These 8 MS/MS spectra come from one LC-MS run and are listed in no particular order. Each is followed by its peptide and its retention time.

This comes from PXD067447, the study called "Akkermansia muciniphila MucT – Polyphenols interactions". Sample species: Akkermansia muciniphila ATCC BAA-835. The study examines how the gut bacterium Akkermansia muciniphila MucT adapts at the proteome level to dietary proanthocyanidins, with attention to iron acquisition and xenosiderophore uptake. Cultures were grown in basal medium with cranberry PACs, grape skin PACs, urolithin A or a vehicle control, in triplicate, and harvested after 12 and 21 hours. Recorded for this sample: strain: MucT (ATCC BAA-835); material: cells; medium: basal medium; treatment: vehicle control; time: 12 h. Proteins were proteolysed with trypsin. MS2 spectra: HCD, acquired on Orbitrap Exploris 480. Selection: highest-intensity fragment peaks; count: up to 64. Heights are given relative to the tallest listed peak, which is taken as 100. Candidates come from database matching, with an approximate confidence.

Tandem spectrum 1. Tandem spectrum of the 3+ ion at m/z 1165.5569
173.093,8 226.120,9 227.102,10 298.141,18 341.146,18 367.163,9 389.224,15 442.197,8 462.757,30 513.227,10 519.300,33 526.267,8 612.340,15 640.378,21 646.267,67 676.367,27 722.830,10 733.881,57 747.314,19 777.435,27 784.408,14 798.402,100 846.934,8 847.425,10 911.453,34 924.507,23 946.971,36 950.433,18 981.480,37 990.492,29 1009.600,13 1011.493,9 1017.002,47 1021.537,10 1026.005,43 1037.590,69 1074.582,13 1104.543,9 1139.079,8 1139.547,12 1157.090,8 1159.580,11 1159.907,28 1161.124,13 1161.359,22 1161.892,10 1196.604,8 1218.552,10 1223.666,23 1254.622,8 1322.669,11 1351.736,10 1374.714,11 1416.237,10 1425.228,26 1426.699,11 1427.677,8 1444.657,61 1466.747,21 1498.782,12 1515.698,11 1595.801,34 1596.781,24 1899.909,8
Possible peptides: {"RIQLEHFIWQDEPEASAPENGKTATPDQTAD": "99%"}
Fragment matches: 798.402 [b12(2+)]; 1037.590 [b8]; 646.267 [y6]; 1444.657 [y14]; 733.881 [b11(2+)]; 1017.002 [b17-H2O(2+)]; 1026.005 [b17(2+)]; 981.480 [b16-H2O(2+)]; 946.971 [b15(2+)]; 1595.801 [b12]; 911.453 [b14(2+)]; 519.300 [b8(2+)]; 462.757 [b7(2+)]; 990.492 [b16(2+)]; 777.435 [b6]; 676.367 [b10(2+)]; 1223.666 [b9]; 924.507 [b7]; 640.378 [b5]; 1466.747 [b11]; 747.314 [y7]; 950.433 [y19(2+)]; 298.141 [int PEA]; 341.146 [int PEN]; 612.340 [b9(2+)]; 389.224 [b6(2+)]; 1009.600 [a8]; 1515.698 [y15]; 722.830 [y14(2+)]; 513.227 [int PDQTA]; 227.102 [int EP]; 1218.552 [y12]; 1351.736 [b10]; 442.197 [int TPDQ]; 846.934 [b13(2+)]; 173.093 [int TA]
RT: 30.6 min

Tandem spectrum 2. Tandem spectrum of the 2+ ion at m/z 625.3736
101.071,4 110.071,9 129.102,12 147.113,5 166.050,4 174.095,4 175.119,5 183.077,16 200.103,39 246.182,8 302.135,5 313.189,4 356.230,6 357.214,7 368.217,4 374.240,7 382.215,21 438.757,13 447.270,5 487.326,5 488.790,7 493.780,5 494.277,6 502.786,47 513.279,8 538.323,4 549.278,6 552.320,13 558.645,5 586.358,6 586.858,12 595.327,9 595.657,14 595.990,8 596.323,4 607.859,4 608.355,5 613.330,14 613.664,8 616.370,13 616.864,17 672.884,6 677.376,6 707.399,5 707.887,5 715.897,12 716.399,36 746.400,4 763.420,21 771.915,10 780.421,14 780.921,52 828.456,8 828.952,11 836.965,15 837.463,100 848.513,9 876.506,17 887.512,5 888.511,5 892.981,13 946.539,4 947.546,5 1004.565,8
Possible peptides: {"QLRDIHIQVK": "99%"}
Fragment matches: 502.786 [b8(2+)]; 382.215 [b6(2+)]; 763.420 [b6]; 616.864 [precursor-NH3(2+)]; 876.506 [b7]; 438.757 [b7(2+)]; 552.320 [b9(2+)]; 616.370 [precursor-H2O(2+)]; 129.102 [y1-H2O]; 110.071 [immonium H]; 848.513 [a7]; 1004.565 [b8]; 246.182 [y2]; 513.279 [b4]; 374.240 [y3]; 357.214 [y3-NH3]; 494.277 [b8-NH3(2+)]; 356.230 [y3-H2O]; 487.326 [y4]; 493.780 [b8-H2O(2+)]; 608.355 [b5-H2O]; 147.113 [y1]; 101.071 [a1]; 746.400 [b6-NH3]
RT: 16.8 min

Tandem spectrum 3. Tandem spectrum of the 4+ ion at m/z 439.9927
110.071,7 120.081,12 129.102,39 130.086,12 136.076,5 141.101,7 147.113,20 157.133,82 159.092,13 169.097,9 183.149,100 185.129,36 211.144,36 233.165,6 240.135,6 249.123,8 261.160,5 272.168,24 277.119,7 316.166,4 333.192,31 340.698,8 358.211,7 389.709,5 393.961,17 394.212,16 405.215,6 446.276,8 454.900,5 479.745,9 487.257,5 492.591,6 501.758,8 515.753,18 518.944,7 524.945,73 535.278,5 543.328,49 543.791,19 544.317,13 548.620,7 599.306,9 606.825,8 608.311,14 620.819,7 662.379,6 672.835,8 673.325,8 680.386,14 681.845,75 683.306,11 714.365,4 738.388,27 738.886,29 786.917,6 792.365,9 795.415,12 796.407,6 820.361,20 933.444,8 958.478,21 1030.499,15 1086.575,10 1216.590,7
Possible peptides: {"LAPIFEKYDHPLWK": "99%"}
Fragment matches: 183.149 [int PI-CO]; 157.133 [a2]; 681.845 [y10(2+)]; 524.945 [y12(3+)]; 543.328 [y4]; 129.102 [y1-H2O]; 185.129 [b2]; 211.144 [int PI]; 333.192 [y2]; 738.886 [y11(2+) iso1]; 738.388 [y11(2+)]; 272.168 [y4(2+)]; 958.478 [y7]; 147.113 [y1]; 543.791 [y8(2+)]; 393.961 [y12(4+)]; 394.212 [y12(4+) iso1]; 608.311 [y9(2+)]; 680.386 [y5]; 159.092 [immonium W]; 130.086 [y1-NH3]; 795.415 [y6]; 120.081 [immonium F]; 1086.575 [y8]; 479.745 [y7(2+)]; 599.306 [b10-NH3(2+)]; 169.097 [int AP]; 446.276 [y3]; 340.698 [y5(2+)]; 249.123 [int FE-CO]; 672.835 [y10-H2O(2+)]; 277.119 [int FE]; 141.101 [int AP-CO]; 548.620 [y13(3+)]; 110.071 [immonium H]; 358.211 [int PIF]; 492.591 [y11(3+)]; 405.215 [int FEK]; 786.917 [y12(2+)]; 233.165 [int IF-CO]; 136.076 [immonium Y]; 535.278 [y8-NH3(2+)]; 261.160 [int IF]; 487.257 [int PIFE]; 454.900 [y10(3+)]; 316.166 [y2-NH3]
RT: 32.7 min

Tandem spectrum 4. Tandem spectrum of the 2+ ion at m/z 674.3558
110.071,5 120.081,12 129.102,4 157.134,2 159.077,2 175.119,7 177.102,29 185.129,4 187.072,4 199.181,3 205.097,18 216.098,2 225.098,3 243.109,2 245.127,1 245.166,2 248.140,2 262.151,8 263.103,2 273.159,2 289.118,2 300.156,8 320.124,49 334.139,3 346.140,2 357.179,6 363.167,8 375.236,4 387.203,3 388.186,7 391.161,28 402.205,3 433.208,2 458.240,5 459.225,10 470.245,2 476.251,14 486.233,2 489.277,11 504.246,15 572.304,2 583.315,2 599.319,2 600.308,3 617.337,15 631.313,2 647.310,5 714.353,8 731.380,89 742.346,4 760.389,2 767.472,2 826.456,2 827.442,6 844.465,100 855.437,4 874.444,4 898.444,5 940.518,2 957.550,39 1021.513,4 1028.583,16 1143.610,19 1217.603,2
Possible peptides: {"GFDALINQNLSR": "99%"}
Fragment matches: 844.465 [y7]; 731.380 [b7]; 320.124 [b3]; 957.550 [y8]; 177.102 [a2]; 391.161 [b4]; 1143.610 [y10]; 205.097 [b2]; 1028.583 [y9]; 504.246 [b5]; 617.337 [b6]; 120.081 [immonium F]; 489.277 [y4]; 714.353 [b7-NH3]; 363.167 [a4]; 262.151 [y2]; 300.156 [int DAL]; 175.119 [y1]; 827.442 [y7-NH3]; 185.129 [int AL]; 375.236 [y3]; 187.072 [int DA]; 334.139 [int FDA]; 600.308 [y5-NH3]; 486.233 [b5-H2O]; 940.518 [y8-NH3]; 263.103 [int FD]; 572.304 [y10(2+)]; 159.077 [int DA-CO]; 157.134 [int AL-CO]; 243.109 [int NQ]; 599.319 [b6-H2O]; 826.456 [y7-H2O]; 245.127 [y2-NH3]
Further peaks fit a co-eluting peptide: GASLFNLGAADASR, charge 2, m/z 675.34; its peaks: 216.098 [b3]; 476.251 [b5]; 647.310 [y7]; 874.444 [y9]; 1021.513 [y10]
RT: 31.5 min

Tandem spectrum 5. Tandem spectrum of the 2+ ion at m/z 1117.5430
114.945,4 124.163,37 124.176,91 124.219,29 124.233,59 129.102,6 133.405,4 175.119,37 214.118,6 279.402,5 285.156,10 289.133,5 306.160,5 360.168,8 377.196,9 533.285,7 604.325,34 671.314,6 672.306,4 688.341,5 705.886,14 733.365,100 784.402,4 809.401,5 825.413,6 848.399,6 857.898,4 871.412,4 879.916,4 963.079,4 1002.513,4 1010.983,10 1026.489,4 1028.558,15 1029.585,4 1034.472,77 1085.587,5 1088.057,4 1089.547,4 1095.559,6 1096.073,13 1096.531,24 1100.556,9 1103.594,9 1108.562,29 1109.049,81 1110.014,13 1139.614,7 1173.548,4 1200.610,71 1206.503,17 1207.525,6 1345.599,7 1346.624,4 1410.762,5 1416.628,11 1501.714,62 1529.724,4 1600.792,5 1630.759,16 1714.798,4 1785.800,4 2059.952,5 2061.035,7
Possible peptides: {"VNAFANALARGDWDEAGVAMR": "99%"}
Fragment matches: 733.365 [y7]; 1034.472 [y9]; 1200.610 [b12]; 1501.714 [b14]; 175.119 [y1]; 604.325 [y6]; 1206.503 [y11]; 1630.759 [b15]; 1028.558 [b10]; 1416.628 [y13-NH3]; 1010.983 [y19(2+)]; 285.156 [b3]; 377.196 [y3]; 360.168 [y3-NH3]; 1345.599 [y12-NH3]; 533.285 [y5]; 214.118 [b2]; 848.399 [y8]; 671.314 [b7-NH3]; 1085.587 [b11]; 2059.952 [b20]; 809.401 [y15(2+)]; 306.160 [y2]; 688.341 [b7]; 289.133 [y2-NH3]; 1714.798 [y16-NH3]; 879.916 [b17(2+)]; 857.898 [y16-NH3(2+)]; 1529.724 [y14-NH3]; 784.402 [b8-NH3]
RT: 36.4 min

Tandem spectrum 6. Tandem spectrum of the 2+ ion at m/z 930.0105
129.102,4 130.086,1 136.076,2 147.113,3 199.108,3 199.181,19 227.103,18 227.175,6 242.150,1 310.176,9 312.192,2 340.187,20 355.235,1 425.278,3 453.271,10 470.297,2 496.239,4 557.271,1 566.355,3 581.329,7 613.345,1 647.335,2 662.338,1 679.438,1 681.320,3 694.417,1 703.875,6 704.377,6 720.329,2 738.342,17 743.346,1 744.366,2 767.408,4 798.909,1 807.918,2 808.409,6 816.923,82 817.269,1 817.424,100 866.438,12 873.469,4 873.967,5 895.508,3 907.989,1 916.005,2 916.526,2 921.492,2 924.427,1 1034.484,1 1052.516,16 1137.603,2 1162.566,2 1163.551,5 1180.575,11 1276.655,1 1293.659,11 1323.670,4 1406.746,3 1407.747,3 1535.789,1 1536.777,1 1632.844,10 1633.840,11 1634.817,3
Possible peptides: {"IIPEILQWKGGQGEYK": "99%"}
Fragment matches: 817.424 [y14(2+) iso1]; 816.923 [y14(2+)]; 340.187 [int IPE]; 199.181 [a2]; 227.103 [int PE]; 738.342 [y7]; 1052.516 [y9]; 866.438 [y8]; 1633.840 [y14 iso1]; 1293.659 [y11]; 1180.575 [y10]; 453.271 [b4]; 1632.844 [y14]; 310.176 [y2]; 581.329 [int PEILQ]; 227.175 [b2]; 808.409 [y14-NH3(2+)]; 704.377 [y12(2+) iso1]; 703.875 [y12(2+)]; 873.967 [y15(2+) iso1]; 1163.551 [y10-NH3]; 873.469 [y15(2+)]; 767.408 [int PEILQW]; 129.102 [y1-H2O]; 496.239 [y4]; 566.355 [b5]; 199.108 [int PE-CO]; 147.113 [y1]; 1407.747 [y12 iso1]; 425.278 [a4]; 681.320 [y6]; 1406.746 [y12]; 136.076 [immonium Y]; 647.335 [y11(2+)]; 807.918 [y14-H2O(2+)]; 720.329 [y7-H2O]; 1162.566 [y10-H2O]; 921.492 [precursor-NH3(2+)]; 1535.789 [y13]; 130.086 [y1-NH3]; 679.438 [b6]; 355.235 [int ILQ]; 242.150 [int LQ]
RT: 32.9 min

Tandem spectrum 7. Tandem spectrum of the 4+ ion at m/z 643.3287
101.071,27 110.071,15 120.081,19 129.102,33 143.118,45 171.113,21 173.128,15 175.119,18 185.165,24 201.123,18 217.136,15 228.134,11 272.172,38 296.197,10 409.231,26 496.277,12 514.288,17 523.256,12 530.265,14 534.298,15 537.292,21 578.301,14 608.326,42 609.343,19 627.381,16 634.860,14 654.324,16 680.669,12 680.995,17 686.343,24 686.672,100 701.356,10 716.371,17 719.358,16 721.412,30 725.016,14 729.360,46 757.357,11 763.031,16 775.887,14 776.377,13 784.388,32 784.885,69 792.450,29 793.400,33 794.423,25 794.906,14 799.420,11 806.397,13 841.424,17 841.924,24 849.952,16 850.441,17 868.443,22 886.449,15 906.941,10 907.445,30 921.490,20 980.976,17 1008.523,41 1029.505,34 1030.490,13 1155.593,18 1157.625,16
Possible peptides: {"VTIEALGDSVQGGSTFSEALAQHPR": "99%"}
Fragment matches: 784.885 [y15-NH3(2+)]; 729.360 [y14(2+)]; 143.118 [int LG-CO]; 608.326 [y5]; 1008.523 [y9]; 272.172 [y2]; 793.400 [y15(2+)]; 784.388 [y15-H2O(2+)]; 721.412 [y6]; 792.450 [y7]; 101.071 [immonium Q]; 409.231 [y3]; 686.343 [y20(3+)]; 868.443 [b9-H2O]; 171.113 [int LG]; 537.292 [y4]; 921.490 [y8]; 120.081 [immonium F]; 175.119 [y1]; 1155.593 [y10]; 201.123 [b2]; 514.288 [b5]; 110.071 [immonium H]; 886.449 [b9]; 173.128 [a2]; 578.301 [y10(2+)]; 496.277 [b5-H2O]; 228.134 [int VQ]; 799.420 [b8]; 296.197 [b3-H2O]
RT: 33.9 min

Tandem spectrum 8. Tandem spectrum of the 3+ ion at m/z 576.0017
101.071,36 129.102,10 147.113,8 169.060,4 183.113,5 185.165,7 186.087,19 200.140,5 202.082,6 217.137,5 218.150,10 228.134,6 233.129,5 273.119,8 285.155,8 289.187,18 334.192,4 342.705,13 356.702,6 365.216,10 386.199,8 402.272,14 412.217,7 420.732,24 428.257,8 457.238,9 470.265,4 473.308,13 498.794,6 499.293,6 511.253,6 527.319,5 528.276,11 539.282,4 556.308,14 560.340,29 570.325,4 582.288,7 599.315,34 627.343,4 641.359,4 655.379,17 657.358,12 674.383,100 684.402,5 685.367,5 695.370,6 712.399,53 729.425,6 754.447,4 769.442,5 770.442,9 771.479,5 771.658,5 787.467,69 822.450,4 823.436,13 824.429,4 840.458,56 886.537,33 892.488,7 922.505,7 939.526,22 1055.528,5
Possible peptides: {"ANVKDALQVLNSALAAK": "99%"}
Fragment matches: 674.383 [y7]; 787.467 [y8]; 840.458 [b8]; 712.399 [b7]; 101.071 [immonium Q]; 599.315 [b6]; 886.537 [y9]; 560.340 [y6]; 420.732 [b8(2+)]; 939.526 [b9]; 186.087 [b2]; 289.187 [y3]; 402.272 [y4]; 473.308 [y5]; 823.436 [b8-NH3]; 657.358 [y7-NH3]; 528.276 [b5]; 129.102 [y1-H2O]; 218.150 [y2]; 457.238 [int NVKD]; 770.442 [y8-NH3]; 273.119 [int NSA]; 147.113 [y1]; 285.155 [b3]; 582.288 [b6-NH3]; 922.505 [b9-NH3]; 412.217 [b8-NH3(2+)]; 499.293 [y10-NH3(2+)]; 511.253 [b5-NH3]; 356.702 [b7(2+)]; 202.082 [int NS]; 498.794 [y10-H2O(2+)]; 695.370 [b7-NH3]; 228.134 [int QV]; 684.402 [a7]; 200.140 [y2-H2O]; 470.265 [b9(2+)]; 627.343 [b12(2+)]; 169.060 [b2-NH3]; 822.450 [b8-H2O]; 570.325 [precursor-NH3(3+)]
RT: 40.2 min